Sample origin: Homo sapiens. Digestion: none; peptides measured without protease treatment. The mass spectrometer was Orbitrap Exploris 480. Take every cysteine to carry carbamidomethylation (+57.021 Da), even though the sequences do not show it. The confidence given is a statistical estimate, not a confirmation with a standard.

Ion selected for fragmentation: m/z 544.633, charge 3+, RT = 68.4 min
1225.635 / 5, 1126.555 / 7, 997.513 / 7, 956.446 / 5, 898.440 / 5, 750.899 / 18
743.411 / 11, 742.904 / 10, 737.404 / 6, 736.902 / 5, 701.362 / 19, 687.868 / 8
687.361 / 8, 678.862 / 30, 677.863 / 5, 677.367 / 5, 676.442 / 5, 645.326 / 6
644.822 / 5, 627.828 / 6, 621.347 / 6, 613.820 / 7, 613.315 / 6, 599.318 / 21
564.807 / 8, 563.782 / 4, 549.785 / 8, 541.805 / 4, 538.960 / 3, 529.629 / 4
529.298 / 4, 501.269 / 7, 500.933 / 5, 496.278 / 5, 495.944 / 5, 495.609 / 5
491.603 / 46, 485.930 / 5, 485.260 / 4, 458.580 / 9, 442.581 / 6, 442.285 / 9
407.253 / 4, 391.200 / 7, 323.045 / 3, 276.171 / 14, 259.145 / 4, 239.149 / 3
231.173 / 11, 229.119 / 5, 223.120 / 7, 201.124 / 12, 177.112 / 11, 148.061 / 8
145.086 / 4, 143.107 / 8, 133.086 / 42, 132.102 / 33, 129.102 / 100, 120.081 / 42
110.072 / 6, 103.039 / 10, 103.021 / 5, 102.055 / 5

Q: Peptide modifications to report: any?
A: No modifications to list.

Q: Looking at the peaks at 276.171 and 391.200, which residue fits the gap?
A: That is a gap of 115.029, so it matches aspartate (D) (residue mass 115.027).

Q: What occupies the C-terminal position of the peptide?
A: Leucine or isoleucine, i.e. L/I.

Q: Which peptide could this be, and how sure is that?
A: FKDLGEEHFKGLVL (high)

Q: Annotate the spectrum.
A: y1 132.102, y2 231.173, y6 676.442, y7++ 407.253, y10++ 564.807, y11++ 621.347, y12++ 678.862, y13++ 742.904, y13+++ 495.609, b2 276.171, b3 391.200, b8 956.446, b11++ 644.822, b12++ 701.362, b13++ 750.899, b2-NH3 259.145, precursor-NH3+++ 538.960, Imm-E 102.055, Imm-H 110.072, Imm-F 120.081, y13+++ isotope 495.944, y13+++ 2nd isotope 496.278, b11++ isotope 645.326, y13++ isotope 743.411